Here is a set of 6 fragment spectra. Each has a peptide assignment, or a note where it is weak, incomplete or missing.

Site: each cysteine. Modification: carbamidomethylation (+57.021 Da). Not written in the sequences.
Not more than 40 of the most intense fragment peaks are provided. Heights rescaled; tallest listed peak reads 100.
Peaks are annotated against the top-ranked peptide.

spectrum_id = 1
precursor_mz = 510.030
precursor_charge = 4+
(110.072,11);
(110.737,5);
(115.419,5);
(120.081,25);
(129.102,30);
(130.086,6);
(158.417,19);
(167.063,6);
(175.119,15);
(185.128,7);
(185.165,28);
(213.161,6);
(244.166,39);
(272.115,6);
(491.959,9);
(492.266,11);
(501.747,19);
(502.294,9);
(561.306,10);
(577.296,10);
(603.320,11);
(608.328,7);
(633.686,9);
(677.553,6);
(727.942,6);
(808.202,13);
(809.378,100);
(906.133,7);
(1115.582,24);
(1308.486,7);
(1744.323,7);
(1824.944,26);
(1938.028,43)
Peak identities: y2 at 244.166, y5 at 577.296, y9^2 at 492.266, y17 at 1824.944, y18 at 1938.028, b2 at 213.161, y1-H2O at 129.102, y1-NH3 at 130.086, a2 at 185.165, immonium H at 110.072, immonium F at 120.081
Interpretation: VIEEAKALAEHGIVFGEPK (0.90)
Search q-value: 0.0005

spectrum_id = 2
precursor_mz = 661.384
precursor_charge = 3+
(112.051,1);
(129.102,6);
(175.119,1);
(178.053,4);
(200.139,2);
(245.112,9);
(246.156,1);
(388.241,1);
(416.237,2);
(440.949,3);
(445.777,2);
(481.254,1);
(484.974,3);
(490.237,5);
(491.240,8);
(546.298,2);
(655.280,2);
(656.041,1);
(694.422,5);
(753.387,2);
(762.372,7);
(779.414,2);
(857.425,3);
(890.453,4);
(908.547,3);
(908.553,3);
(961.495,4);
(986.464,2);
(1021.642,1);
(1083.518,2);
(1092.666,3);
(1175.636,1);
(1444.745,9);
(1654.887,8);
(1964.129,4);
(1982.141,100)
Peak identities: y1 at 175.119, y5 at 546.298, y7 at 762.372, y9 at 961.495, y9^2 at 481.254, y11 at 1175.636, b6 at 694.422, b8 at 908.553, b9 at 1021.642, b10 at 1092.666, b8-H2O^2 at 445.777, parent at 1982.141
Interpretation: RVVEPLITLAKTDSVANR (0.90)
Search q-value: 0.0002

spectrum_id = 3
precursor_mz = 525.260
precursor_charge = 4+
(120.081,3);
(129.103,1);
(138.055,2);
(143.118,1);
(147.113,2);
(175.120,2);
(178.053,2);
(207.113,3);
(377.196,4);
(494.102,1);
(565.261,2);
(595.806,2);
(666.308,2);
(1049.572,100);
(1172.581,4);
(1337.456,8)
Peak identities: y1 at 175.120, y3 at 377.196, y5 at 565.261, y6 at 666.308, b10^2 at 595.806, b10-H2O at 1172.581, immonium F at 120.081
Interpretation: KFQYGQHTVTLETGMMAR (0.90)
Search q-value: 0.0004

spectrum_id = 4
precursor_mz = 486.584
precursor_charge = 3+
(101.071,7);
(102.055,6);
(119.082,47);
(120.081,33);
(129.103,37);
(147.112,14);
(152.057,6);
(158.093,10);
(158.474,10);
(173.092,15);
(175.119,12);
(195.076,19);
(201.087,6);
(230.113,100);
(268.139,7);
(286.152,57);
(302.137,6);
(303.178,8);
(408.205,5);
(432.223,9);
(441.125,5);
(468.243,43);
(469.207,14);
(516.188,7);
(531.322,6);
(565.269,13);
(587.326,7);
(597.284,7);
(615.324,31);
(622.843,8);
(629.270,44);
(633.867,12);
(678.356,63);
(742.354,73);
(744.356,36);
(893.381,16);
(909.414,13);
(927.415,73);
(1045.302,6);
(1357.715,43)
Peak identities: y1 at 147.112, y4 at 468.243, y5 at 597.284, y6 at 744.356, b6 at 615.324, y1-H2O at 129.103, b3-NH3 at 268.139, a6 at 587.326, immonium Q at 101.071, immonium E at 102.055, immonium F at 120.081
Interpretation: ARGTTQVFEAYSK (0.90)
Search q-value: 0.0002

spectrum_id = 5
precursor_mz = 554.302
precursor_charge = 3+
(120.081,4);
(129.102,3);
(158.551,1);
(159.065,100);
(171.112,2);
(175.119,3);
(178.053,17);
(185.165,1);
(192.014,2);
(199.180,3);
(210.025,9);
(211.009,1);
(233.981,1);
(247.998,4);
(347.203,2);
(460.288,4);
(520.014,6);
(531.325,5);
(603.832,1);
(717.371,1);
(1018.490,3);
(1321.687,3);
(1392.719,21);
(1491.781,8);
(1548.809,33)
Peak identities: y1 at 175.119, y3 at 347.203, y4 at 460.288, b2 at 171.112
Interpretation: GIVNYDPTELVITAR (0.90)
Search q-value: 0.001

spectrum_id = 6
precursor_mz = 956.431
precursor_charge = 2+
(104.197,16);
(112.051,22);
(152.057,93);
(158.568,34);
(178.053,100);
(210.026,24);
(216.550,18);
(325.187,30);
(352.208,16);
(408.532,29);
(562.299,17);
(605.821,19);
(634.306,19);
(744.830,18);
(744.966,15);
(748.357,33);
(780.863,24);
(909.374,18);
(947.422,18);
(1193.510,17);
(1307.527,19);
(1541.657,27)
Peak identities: y5 at 562.299, y7 at 748.357, y13 at 1541.657, parent-H2O^2 at 947.422
Interpretation: EAGINNCYLEGEMVQGK (0.60)

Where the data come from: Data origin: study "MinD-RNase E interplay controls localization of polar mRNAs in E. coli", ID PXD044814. Sampled organism(s): Escherichia coli. Digestion enzyme: trypsin. The mass spectrometer used for acquisition was Q Exactive Plus. The peak lists were processed by MaxQuant, which moves fragments of known charge to their 1+ m/z.